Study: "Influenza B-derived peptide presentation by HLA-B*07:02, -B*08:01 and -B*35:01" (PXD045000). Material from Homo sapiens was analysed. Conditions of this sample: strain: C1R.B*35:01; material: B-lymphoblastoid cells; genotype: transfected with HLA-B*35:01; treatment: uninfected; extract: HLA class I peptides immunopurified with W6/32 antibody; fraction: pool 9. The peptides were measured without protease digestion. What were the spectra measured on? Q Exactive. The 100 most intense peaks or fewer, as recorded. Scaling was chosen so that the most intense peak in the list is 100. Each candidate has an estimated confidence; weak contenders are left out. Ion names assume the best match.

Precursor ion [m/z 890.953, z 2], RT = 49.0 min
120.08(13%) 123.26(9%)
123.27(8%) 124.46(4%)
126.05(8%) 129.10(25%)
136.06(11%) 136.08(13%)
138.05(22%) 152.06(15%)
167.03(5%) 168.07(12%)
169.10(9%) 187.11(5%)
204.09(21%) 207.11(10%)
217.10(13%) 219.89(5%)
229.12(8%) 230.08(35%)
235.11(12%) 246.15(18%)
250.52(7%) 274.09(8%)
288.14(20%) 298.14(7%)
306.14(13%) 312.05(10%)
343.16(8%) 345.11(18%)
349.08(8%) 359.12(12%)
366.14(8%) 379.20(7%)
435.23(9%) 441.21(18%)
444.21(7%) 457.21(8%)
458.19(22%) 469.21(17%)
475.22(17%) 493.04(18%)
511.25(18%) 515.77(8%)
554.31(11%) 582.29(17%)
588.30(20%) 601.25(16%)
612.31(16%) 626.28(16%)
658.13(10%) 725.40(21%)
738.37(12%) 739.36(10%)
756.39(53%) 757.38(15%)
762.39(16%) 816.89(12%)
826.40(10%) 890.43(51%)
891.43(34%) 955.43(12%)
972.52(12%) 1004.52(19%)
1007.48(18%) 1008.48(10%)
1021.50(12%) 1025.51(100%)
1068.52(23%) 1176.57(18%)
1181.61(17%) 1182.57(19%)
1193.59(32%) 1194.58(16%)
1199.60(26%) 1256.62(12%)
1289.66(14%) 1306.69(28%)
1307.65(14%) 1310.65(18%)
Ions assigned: [(120.08, "immonium F"), (136.08, "immonium Y"), (169.10, "int. PA"), (207.11, "a2"), (217.10, "b2-H2O"), (229.12, "y2-NH3"), (230.08, "int. ND"), (235.11, "b2"), (246.15, "y2"), (288.14, "b3-H2O"), (306.14, "b3"), (343.16, "y3-H2O"), (435.23, "int. SAYI"), (441.21, "a4"), (457.21, "y4-H2O"), (458.19, "y4-NH3"), (469.21, "b4"), (475.22, "y4"), (511.25, "int. PALND"), (582.29, "b5"), (588.30, "y5"), (738.37, "y13²⁺"), (739.36, "y7-NH3"), (756.39, "y7"), (816.89, "b15-NH3²⁺"), (1025.51, "b9"), (1176.57, "b11-NH3"), (1182.57, "y11-NH3"), (1193.59, "b11"), (1199.60, "y11"), (1289.66, "b12-NH3"), (1306.69, "b12")]
ID: FSAYIKNSNPALNDNL
Probability correct: 99%
Modifications: none
Monoisotopic mass: 1779.8792 Da
Intensity explained: 49%
Bond coverage: 8 of 15
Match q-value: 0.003
Observed mass: 1779.891 Da